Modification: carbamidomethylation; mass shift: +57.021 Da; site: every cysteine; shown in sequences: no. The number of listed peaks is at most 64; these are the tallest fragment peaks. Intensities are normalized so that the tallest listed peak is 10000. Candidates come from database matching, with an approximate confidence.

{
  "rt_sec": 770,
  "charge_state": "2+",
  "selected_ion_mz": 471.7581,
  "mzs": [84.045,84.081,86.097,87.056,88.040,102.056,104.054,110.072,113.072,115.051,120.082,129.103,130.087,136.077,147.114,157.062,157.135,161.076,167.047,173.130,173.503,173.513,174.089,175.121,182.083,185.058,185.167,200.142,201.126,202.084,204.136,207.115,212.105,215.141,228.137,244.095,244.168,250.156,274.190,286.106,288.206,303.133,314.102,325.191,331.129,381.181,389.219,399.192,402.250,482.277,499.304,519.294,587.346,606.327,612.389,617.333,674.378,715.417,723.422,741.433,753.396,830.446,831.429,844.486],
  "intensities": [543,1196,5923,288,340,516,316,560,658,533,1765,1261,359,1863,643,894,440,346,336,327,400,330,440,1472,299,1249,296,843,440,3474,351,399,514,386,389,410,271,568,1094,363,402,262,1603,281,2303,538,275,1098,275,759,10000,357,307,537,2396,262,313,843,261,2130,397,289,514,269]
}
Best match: SNELPNLR
Match confidence: 99%
Modifications: none; Calculated mass: 941.4930 Da; Organism: Saccharomyces cerevisiae; Neutral mass: 941.502 Da; Residues whose order the peaks leave open: S1-N2
Fragment ions: 84.045 is imm E-H2O | 86.097 is imm L/I | 87.056 is imm N | 102.056 is imm E | 174.089 is a2 | 175.121 is y1 | 185.058 is b2-NH3 | 200.142 is int(NL-CO) | 202.084 is b2 | 212.105 is int(PN) | 228.137 is int(NL) | 244.095 is int(NE) | 250.156 is y4++ | 288.206 is y2 | 303.133 is a3 | 314.102 is b3-NH3 | 325.191 is int(LPN) | 331.129 is b3 | 402.250 is y3 | 482.277 is y4-NH3 | 499.304 is y4 | 612.389 is y5 | 723.422 is y6-H2O | 741.433 is y6

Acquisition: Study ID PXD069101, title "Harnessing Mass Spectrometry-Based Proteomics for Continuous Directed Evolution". The sample was obtained from Saccharomyces cerevisiae. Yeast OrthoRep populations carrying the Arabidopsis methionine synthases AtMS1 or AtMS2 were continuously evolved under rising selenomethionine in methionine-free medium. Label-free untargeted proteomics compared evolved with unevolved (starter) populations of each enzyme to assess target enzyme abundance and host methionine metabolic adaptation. The sample: method: nano C18 LC, Orbitrap Fusion DDA, label-free. The protease used was trypsin. Fragment ions were generated by HCD.